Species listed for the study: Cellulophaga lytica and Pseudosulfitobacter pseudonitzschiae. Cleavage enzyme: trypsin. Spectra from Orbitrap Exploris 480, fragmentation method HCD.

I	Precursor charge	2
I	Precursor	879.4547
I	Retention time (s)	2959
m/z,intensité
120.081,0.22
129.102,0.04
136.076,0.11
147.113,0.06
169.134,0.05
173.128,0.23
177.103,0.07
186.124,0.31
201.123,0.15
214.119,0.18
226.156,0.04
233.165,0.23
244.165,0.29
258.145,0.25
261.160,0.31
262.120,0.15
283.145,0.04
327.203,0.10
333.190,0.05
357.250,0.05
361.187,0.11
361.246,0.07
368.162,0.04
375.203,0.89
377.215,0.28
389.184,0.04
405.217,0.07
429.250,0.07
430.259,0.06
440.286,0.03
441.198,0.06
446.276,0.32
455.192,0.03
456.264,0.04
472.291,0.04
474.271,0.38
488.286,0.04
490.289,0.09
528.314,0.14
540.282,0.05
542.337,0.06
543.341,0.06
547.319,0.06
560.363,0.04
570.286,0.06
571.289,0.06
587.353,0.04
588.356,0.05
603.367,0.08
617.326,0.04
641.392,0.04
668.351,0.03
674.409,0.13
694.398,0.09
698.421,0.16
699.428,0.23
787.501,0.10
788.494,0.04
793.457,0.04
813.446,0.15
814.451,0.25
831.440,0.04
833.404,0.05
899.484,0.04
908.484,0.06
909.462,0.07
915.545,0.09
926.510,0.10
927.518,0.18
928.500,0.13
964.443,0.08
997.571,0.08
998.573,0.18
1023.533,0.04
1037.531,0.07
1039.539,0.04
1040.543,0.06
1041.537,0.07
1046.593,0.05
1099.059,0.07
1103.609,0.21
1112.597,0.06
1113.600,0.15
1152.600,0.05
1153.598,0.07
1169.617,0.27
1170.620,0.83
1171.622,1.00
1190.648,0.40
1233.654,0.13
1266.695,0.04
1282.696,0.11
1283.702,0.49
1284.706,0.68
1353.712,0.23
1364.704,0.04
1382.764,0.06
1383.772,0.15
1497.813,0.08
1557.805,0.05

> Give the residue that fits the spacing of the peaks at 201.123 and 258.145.
The match is glycine (G): gap 57.022, residue mass 57.021.

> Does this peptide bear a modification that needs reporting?
Nope.

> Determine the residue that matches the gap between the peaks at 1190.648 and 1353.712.
The distance between the peaks is 163.064, which fits the residue mass of tyrosine (Y), 163.063.

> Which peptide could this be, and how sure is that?
SLGFYSGMQLALETIK
P(correct): 90%

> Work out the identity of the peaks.
1190.648 -> y(11) | 258.145 -> b(3) | 1353.712 -> y(12) | 173.128 -> a(2) | 120.081 -> immonium F | 1103.609 -> y(10) | 201.123 -> b(2) | 674.409 -> y(6) | 136.076 -> immonium Y | 787.501 -> y(7) | 915.545 -> y(8) | 490.289 -> y(4) | 603.367 -> y(5) | 361.246 -> y(3) | 405.217 -> b(4) | 147.113 -> y(1) | 1046.593 -> y(9) | 1557.805 -> y(14) | 129.102 -> y(1)-H2O | 668.351 -> y(12)-H2O++

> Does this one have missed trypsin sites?
Zero missed sites.

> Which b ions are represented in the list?
b2, b3 and b4.